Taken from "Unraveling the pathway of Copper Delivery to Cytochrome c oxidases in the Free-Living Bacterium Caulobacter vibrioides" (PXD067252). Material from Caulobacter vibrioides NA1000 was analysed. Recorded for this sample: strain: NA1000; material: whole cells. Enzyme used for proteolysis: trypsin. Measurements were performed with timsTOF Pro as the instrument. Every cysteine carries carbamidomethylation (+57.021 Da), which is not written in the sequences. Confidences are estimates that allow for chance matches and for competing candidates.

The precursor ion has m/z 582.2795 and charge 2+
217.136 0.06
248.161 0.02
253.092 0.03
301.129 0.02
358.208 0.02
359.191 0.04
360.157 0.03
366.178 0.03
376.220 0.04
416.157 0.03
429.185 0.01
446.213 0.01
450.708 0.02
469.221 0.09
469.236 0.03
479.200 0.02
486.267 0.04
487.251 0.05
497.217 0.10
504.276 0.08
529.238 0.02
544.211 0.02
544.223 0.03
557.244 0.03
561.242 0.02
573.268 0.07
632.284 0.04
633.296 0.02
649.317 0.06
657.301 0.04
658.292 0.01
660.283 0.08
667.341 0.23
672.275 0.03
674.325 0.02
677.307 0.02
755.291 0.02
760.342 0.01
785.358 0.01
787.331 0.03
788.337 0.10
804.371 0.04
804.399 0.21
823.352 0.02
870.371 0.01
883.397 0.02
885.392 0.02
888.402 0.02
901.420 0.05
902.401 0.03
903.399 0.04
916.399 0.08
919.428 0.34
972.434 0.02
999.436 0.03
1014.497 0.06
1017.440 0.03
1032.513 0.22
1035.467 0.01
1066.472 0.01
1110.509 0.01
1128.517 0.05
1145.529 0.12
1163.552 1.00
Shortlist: {"MLDHYQQTK": "99%"}
PTMs: none
Calculated monoisotopic mass: 1162.5441 Da
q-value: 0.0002
Order not fixed by the main ion series: none
Fragment assignments:
mz,ion
217.136,a2
248.161,y2
253.092,DH internal
301.129,HY internal
358.208,y3-H2O
359.191,y3-NH3
360.157,b3
366.178,LDH internal
376.220,y3
416.157,DHY internal
469.221,a4
486.267,y4-H2O
487.251,y4-NH3
497.217,b4
504.276,y4
529.238,LDHY internal
544.211,DHYQ internal
557.244,HYQQ internal
573.268,prec-H2O^2+
632.284,a5
660.283,b5
667.341,y5
760.342,a6
788.337,b6
804.399,y6
888.402,a7
901.420,y7-H2O
902.401,y7-NH3
916.399,b7
919.428,y7
999.436,b8-H2O
1014.497,y8-H2O
1017.440,b8
1032.513,y8
1163.552,prec